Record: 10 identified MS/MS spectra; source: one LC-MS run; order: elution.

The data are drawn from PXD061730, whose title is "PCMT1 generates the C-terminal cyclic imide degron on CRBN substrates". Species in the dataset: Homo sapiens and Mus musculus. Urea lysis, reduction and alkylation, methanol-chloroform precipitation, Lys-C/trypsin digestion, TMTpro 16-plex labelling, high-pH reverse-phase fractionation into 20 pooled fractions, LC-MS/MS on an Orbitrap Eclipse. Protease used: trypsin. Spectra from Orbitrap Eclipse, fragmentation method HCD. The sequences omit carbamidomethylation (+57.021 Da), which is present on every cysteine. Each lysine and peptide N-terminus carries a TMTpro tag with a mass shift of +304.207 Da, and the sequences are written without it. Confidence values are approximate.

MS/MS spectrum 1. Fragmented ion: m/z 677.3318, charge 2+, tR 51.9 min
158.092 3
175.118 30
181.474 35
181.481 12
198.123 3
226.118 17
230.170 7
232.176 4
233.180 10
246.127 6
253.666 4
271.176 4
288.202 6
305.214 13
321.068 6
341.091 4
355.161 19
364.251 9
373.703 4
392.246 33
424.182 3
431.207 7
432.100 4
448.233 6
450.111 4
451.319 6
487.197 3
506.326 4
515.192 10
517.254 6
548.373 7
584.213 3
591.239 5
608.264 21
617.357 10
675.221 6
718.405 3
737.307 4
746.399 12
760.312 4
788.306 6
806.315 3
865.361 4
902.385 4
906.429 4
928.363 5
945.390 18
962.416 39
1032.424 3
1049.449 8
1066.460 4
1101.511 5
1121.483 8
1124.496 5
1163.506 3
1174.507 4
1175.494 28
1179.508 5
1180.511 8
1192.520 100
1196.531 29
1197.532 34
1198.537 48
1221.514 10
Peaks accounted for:
158.092 y1-NH3
175.118 y1
271.176 y2-NH3
288.202 y2
305.214 whole tag
355.161 internal-PQE
364.251 a1
392.246 b1
424.182 y6-H2O 2+
431.207 y3-NH3
432.100 internal-ECC-H2O
448.233 y3
450.111 internal-ECC
515.192 internal-PQEC
591.239 y4-NH3
608.264 y4
617.357 b3
675.221 internal-PQECC
718.405 a4
737.307 y5
746.399 b4
788.306 internal-PQECCL
865.361 y6
906.429 b5
945.390 y7-NH3
962.416 y7
1066.460 b6
Proposed peptide: SPQECCLR [secure]

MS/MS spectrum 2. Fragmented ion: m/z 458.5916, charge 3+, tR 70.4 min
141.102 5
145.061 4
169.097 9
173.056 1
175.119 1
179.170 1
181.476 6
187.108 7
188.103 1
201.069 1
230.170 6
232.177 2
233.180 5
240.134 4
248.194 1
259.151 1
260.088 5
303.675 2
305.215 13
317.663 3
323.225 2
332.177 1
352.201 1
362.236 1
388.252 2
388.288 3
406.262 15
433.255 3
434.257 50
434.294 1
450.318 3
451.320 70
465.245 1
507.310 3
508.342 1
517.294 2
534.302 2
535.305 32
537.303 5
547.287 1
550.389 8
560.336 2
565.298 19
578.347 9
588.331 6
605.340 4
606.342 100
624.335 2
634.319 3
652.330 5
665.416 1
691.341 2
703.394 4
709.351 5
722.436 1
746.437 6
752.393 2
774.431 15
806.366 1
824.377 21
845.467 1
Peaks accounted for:
145.061 internal-SG
173.056 internal-GD
260.088 internal-SGD
305.215 whole tag
406.262 a1
434.257 b1
434.294 y1-NH3
451.320 y1
537.303 a2
547.287 b2-H2O
550.389 y2
565.298 b2
624.335 a3
634.319 b3-H2O
652.330 b3
665.416 y3
691.341 b4-H2O
709.351 b4
722.436 y4
806.366 b5-H2O
824.377 b5
Proposed peptide: EMSGDVK [secure]

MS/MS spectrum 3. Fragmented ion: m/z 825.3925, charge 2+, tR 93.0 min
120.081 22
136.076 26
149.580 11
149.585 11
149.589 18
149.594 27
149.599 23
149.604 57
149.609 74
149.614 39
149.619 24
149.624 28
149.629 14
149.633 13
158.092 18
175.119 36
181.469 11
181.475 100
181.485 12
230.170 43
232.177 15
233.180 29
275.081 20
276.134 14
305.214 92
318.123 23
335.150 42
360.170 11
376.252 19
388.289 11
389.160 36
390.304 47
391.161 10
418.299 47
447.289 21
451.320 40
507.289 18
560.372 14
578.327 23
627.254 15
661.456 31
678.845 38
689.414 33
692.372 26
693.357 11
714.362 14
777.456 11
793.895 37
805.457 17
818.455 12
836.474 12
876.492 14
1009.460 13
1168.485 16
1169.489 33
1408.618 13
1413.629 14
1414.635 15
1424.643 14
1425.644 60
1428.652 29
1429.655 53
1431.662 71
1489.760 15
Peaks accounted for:
136.076 imm Y
158.092 y1-NH3
175.119 y1
305.214 whole tag
318.123 y2-NH3
335.150 y2
390.304 a1
418.299 b1
578.327 b2
627.254 y4
692.372 b4
777.456 a5
805.457 b5
876.492 b6
1168.485 y10-CH4SO
Proposed peptide: ICGGLAM[Oxidation]YECR [secure]

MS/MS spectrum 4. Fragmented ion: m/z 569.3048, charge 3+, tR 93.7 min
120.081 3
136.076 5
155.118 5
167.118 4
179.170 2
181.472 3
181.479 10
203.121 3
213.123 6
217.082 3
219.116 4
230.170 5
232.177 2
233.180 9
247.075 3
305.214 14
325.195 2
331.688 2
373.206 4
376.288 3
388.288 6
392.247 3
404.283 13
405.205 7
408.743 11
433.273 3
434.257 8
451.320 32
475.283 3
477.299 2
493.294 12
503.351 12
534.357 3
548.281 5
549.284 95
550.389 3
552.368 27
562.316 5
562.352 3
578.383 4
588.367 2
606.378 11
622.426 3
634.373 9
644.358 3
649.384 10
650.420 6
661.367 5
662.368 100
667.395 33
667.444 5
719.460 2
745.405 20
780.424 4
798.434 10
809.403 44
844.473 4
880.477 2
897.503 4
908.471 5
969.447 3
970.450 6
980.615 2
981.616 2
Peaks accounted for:
217.082 internal-DT
247.075 internal-MD
305.214 whole tag
325.195 y3-H2O 2+
434.257 b1
451.320 y1
534.357 y2-H2O
549.284 b2
552.368 y2
634.373 a3
644.358 b3-H2O
649.384 y3-H2O
662.368 b3
667.395 y3
745.405 b4-CH4SO
780.424 y4-H2O
798.434 y4
809.403 b4
844.473 b5-CH4SO
880.477 y5-NH3
897.503 y5
908.471 b5
Proposed peptide: EDIM[Oxidation]VMDTK [secure]

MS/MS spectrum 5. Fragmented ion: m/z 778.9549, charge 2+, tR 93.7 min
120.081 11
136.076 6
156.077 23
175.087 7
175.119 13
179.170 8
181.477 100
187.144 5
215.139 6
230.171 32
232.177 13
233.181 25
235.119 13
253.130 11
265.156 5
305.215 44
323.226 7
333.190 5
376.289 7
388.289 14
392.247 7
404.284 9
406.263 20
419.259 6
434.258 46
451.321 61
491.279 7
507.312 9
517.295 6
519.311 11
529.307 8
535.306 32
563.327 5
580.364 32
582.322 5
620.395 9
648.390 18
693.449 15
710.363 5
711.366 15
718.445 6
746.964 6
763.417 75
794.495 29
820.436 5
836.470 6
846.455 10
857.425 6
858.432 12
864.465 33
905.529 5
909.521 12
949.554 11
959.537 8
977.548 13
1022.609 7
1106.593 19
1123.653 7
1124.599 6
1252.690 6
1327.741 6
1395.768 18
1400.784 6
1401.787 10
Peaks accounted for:
187.144 internal-TL-CO
215.139 internal-TL
305.215 whole tag
406.263 a1
434.258 b1
451.321 y1
507.312 a2
517.295 b2-H2O
535.306 b2
580.364 y2
620.395 a3
648.390 b3
693.449 y3
763.417 b4
794.495 y4
836.470 a5
846.455 b5-H2O
864.465 b5
909.521 y5
949.554 a6
959.537 b6-H2O
977.548 b6
1022.609 y6
1106.593 b7
1123.653 y7
Proposed peptide: ETLDTLEK [secure]

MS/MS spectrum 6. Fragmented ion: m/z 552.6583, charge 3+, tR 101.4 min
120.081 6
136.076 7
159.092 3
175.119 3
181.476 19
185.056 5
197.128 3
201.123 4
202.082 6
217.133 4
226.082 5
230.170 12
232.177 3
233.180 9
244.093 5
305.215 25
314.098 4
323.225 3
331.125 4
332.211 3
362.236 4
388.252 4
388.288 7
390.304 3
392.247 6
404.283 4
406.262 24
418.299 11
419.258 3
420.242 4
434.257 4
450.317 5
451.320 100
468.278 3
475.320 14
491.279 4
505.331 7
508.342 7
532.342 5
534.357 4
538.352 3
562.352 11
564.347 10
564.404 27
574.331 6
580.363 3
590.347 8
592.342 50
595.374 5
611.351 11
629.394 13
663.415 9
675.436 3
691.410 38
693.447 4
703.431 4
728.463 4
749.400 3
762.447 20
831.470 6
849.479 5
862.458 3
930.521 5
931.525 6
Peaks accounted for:
159.092 imm W
202.082 internal-SN
226.082 internal-NE-H2O
244.093 internal-NE
305.215 whole tag
331.125 internal-SNE
406.262 b1
451.320 y1
564.347 a2
564.404 y2
574.331 b2-H2O
592.342 b2
663.415 a3
675.436 y3-H2O
691.410 b3
693.447 y3
762.447 b4
831.470 b5-H2O
849.479 b5
Proposed peptide: TWVASNEIK [secure]

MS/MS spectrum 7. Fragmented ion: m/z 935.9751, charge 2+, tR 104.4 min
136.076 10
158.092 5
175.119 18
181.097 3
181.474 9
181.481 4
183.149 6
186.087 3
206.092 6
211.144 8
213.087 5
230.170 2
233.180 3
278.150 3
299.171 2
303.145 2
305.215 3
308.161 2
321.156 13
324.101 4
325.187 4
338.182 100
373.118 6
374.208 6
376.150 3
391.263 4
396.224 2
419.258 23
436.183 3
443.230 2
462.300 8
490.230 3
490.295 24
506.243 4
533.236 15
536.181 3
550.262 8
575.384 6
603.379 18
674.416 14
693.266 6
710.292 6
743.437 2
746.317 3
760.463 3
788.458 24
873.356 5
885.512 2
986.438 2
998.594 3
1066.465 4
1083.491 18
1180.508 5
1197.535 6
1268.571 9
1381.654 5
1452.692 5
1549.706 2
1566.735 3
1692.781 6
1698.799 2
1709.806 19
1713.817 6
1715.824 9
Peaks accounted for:
136.076 imm Y
158.092 y1-NH3
175.119 y1
183.149 internal-PL-CO
186.087 internal-AN
211.144 internal-PL
213.087 internal-PD
299.171 internal-LAN
305.215 whole tag
321.156 y2-NH3
324.101 internal-YC
325.187 internal-NPL
338.182 y2
373.118 internal-CPD
374.208 internal-PLY
376.150 internal-PDY
391.263 a1
396.224 internal-LANP
419.258 b1
436.183 y3-NH3
462.300 a2
490.295 b2
533.236 y4-NH3
536.181 internal-YCPD
550.262 y4
575.384 a3
603.379 b3
674.416 b4
693.266 y5-NH3
710.292 y5
746.317 internal-PLYCPD
760.463 a5
788.458 b5
873.356 y6
885.512 b6
986.438 y7
998.594 b7
1066.465 y8-NH3
1083.491 y8
1180.508 y9-NH3
1197.535 y9
1268.571 y10
1381.654 y11
1452.692 y12
Proposed peptide: NALANPLYCPDYR [secure]

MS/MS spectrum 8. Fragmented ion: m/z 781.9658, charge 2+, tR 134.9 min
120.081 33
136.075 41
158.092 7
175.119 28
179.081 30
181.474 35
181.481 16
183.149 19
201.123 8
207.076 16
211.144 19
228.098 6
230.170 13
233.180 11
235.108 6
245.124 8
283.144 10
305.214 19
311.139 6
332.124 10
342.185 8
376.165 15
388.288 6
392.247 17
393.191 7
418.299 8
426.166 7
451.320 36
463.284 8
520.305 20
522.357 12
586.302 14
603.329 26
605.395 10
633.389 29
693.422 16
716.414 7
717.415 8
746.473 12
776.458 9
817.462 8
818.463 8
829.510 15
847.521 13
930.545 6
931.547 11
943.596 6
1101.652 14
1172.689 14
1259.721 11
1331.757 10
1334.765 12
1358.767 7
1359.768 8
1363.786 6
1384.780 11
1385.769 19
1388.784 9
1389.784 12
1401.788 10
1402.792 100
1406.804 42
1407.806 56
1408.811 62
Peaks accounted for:
158.092 y1-NH3
175.119 y1
245.124 y2-NH3
305.214 whole tag
342.185 internal-PIM
376.165 y3-NH3
392.247 b1
393.191 y3
463.284 b2
520.305 b3
586.302 y5-NH3
603.329 y5
605.395 a4
633.389 b4
716.414 y6
746.473 b5
817.462 y7
829.510 b6-H2O
847.521 b6
930.545 y8
Proposed peptide: SAGILTLPIMSR [secure]

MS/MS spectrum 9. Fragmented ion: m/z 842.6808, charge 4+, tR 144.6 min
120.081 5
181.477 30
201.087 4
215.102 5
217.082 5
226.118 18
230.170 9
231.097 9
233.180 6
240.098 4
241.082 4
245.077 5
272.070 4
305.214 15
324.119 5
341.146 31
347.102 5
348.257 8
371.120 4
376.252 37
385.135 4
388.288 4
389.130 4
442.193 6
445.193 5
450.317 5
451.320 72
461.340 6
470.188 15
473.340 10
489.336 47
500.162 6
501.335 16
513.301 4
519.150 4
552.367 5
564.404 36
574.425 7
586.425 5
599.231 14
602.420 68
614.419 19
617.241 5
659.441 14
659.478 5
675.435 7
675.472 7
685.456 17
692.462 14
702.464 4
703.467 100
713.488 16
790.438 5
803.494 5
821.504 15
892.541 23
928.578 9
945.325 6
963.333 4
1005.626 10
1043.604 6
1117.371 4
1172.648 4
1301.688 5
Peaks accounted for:
201.087 internal-AE
215.102 internal-VD
217.082 internal-DT
226.118 internal-PQ
231.097 internal-TE
245.077 internal-DE
305.214 whole tag
341.146 internal-PQD
347.102 internal-CAD
348.257 a1
376.252 b1
389.130 internal-DGDT
442.193 internal-TPQD
445.193 internal-DTEV
451.320 y1
461.340 a2
470.188 internal-PQDE
489.336 b2
564.404 y2
574.425 a3
599.231 internal-PQDEE
602.420 b3
675.435 y3-NH3
675.472 a4
685.456 b4-H2O
692.462 y3
703.467 b4
803.494 y4-H2O
821.504 y4
892.541 y5
928.578 b6
1005.626 y6
1043.604 b7
1172.648 b8
1301.688 b9
Proposed peptide: ALLTPQDEECADGDTEVDVIAEQLK [secure]

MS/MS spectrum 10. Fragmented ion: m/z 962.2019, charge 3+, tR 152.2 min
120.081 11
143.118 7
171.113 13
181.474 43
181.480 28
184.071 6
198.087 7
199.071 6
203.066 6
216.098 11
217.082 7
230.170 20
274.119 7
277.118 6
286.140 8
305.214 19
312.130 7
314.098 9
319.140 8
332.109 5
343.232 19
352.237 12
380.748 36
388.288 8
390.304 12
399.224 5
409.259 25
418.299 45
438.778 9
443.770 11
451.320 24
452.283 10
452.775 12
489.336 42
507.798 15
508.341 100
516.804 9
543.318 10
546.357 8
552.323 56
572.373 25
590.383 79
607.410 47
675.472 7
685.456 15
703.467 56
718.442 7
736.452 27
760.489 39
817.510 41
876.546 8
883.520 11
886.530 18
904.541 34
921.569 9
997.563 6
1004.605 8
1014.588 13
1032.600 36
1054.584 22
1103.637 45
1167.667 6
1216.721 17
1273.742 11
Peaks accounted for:
120.081 imm F
143.118 internal-LG-CO
171.113 internal-LG
198.087 internal-SQ-H2O
199.071 internal-SE-H2O
203.066 internal-DS
216.098 internal-SQ
217.082 internal-SE
277.118 internal-FE
286.140 internal-GLD
305.214 whole tag
314.098 internal-DSE-H2O
319.140 internal-GNF
332.109 internal-DSE
390.304 a1
399.224 internal-LGLD
418.299 b1
451.320 y1
489.336 b2
508.341 y2
572.373 b3-H2O
590.383 b3
607.410 y3
675.472 a4
685.456 b4-H2O
703.467 b4
718.442 y4-H2O
736.452 y4
760.489 b5
817.510 b6
876.546 a7
883.520 y5
886.530 b7-H2O
904.541 b7
997.563 y6
1004.605 a8
1014.588 b8-H2O
1032.600 b8
1054.584 y7
1103.637 b9
1167.667 y8
1216.721 b10
1273.742 b11
Proposed peptide: LATLGGSQALGLDSEIGNFEVGK [secure]